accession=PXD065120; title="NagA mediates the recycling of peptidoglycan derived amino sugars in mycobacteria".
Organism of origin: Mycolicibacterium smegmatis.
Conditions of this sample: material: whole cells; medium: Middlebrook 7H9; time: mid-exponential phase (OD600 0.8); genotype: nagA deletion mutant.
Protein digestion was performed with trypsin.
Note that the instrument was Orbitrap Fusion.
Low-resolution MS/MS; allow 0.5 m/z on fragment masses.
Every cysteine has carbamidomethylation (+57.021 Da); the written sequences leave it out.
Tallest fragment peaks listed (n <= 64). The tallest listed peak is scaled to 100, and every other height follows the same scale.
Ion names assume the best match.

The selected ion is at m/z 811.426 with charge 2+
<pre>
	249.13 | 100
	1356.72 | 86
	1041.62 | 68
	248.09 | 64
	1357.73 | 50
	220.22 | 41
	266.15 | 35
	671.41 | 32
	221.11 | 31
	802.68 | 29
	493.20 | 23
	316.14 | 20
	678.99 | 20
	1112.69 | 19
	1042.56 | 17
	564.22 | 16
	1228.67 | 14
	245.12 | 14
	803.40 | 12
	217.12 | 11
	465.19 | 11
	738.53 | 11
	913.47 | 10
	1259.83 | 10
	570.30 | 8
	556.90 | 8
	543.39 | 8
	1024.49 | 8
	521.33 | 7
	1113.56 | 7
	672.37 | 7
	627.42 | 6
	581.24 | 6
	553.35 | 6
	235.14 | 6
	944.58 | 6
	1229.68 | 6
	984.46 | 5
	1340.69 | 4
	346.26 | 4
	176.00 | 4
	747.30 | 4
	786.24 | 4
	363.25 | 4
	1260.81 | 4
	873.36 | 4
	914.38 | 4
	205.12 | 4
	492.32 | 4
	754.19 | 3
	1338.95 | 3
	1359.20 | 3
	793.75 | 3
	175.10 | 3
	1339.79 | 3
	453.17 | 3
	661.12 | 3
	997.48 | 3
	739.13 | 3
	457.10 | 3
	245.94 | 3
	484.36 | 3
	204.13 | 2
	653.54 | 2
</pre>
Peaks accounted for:
| m/z | ion |
|---|---|
| 570.30 | y5 |
| 671.41 | y6 |
| 873.36 | y8 |
| 944.58 | y9 |
| 1041.62 | y10 |
| 521.33 | y10^2+ |
| 1112.69 | y11 |
| 556.90 | y11^2+ |
| 1259.83 | y12 |
| 1356.72 | y13 |
| 678.99 | y13^2+ |
| 266.15 | b2 |
| 363.25 | b3 |
| 581.24 | b5 |
| 248.09 | b2-H2O |
| 249.13 | b2-NH3 |
| 346.26 | b3-NH3 |
| 492.32 | b4-H2O |
| 493.20 | b4-NH3 |
| 564.22 | b5-NH3 |
| 738.53 | b14^2+ or y14-H2O^2+ |
| 802.68 | precursor-H2O^2+ |
| 803.40 | precursor-NH3^2+ |
| 672.37 | y6 isotope |
| 1042.56 | y10 isotope |
| 1113.56 | y11 isotope |
| 1260.81 | y12 isotope |
| 1357.73 | y13 isotope |
Best match: QHPFAPASDTPGLRK (almost certain)
Mods: none; Formula: C72H112N22O21; Theoretical neutral mass: 1620.8372 Da; Matched intensity: 71%; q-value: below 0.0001; Protein: Glycine dehydrogenase (decarboxylating) (gcvP, A0QYF7); Position in protein: 522-536; Observed mass: 1620.837 Da; Order taken from the database: Q1-H2, S8-D9, P11-K15